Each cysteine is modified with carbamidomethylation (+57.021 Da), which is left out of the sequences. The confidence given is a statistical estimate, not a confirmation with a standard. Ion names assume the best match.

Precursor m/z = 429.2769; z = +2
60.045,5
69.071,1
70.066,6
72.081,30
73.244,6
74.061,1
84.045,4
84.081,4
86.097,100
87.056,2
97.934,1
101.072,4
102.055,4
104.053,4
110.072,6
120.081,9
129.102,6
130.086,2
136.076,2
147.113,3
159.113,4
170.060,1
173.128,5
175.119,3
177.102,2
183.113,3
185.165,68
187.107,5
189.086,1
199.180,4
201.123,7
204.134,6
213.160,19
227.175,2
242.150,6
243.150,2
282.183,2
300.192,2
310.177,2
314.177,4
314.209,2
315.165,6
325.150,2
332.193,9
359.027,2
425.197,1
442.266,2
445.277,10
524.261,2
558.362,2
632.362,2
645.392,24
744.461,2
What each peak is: 147.113: y1 +K; 204.134: y2 +G; 332.193: y3 +Q; 445.277: y4 +I; 558.362: y5 +I; 645.392: y6 +S; 744.461: y7 +V; 213.160: b2 +LV; 300.192: b3 +S; 129.102: y1-18; 130.086: y1-17; 187.107: y2-17; 315.165: y3-17; 282.183: b3-18; 185.165: a2; 173.128: int(SI-28); 183.113: int(SI-18); 199.180: int(II-28); 201.123: int(SI); 227.175: int(II); 242.150: int(IQ); 314.209: int(SII); 442.266: int(SIIQ); 60.045: imm(S); 72.081: imm(V); 84.045: imm(Q-17); 84.081: imm(K-17); 86.097: imm(L/I); 101.072: imm(Q)
Possible peptides:
  LVSIIQGK - 99%
Monoisotopic mass: 856.5382 Da | Error: +1.2 ppm | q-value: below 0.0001 | Organism: Nematostella vectensis | Neutral mass: 856.539 Da | Stretches of unproven order: none

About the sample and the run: The biological material was derived from Nematostella vectensis. Proteins were digested with trypsin. The spectra come from Q Exactive, and fragmentation was by HCD.